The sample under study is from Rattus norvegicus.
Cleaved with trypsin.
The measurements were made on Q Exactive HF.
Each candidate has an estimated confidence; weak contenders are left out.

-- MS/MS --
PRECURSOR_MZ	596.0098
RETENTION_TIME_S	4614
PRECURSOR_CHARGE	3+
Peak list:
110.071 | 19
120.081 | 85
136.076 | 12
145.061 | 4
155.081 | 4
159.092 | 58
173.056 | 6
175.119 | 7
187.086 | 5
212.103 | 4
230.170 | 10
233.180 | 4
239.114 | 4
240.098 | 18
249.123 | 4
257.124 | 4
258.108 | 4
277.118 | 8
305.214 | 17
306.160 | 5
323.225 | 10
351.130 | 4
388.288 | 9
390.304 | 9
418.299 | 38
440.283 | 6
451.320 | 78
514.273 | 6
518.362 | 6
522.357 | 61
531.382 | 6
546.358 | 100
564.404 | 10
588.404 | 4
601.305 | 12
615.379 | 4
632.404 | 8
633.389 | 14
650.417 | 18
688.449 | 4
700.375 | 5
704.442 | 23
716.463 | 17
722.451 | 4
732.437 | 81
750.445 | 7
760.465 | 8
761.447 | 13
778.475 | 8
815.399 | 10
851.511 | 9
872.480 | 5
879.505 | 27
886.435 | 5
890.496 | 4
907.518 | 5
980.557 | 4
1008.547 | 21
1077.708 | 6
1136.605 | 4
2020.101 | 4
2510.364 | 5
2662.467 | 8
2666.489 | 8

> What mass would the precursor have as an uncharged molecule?
In daltons, 1785.008, from (m/z − 1.00728) × 3.

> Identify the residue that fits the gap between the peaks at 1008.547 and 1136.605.
Gap: 128.058 | Match: glutamine (Q) | Residue mass: 128.059

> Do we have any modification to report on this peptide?
Yes, it has a TMTpro tag on the N-terminus and a TMTpro tag on K9.

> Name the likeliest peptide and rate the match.
- [+304.2071]-LQWFEQQAK[+304.2071]	0.99

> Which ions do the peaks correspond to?
451.32 → y1
522.36 → y2
650.42 → y3
778.48 → y4
907.52 → y5
418.30 → b1
546.36 → b2
732.44 → b3
879.51 → b4
1008.55 → b5
1136.61 → b6
632.40 → y3-H2O
633.39 → y3-NH3
760.47 → y4-H2O
761.45 → y4-NH3
890.50 → y5-NH3
390.30 → a1
518.36 → a2
704.44 → a3
851.51 → a4
980.56 → a5
240.10 → int(EQ-H2O)
249.12 → int(FE-CO)
257.12 → int(QQ)
258.11 → int(EQ)
277.12 → int(FE)
120.08 → imm. F
159.09 → imm. W
305.21 → intact tag

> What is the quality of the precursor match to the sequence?
Theoretical m/z = 596.0096, thus error = +0.3 ppm.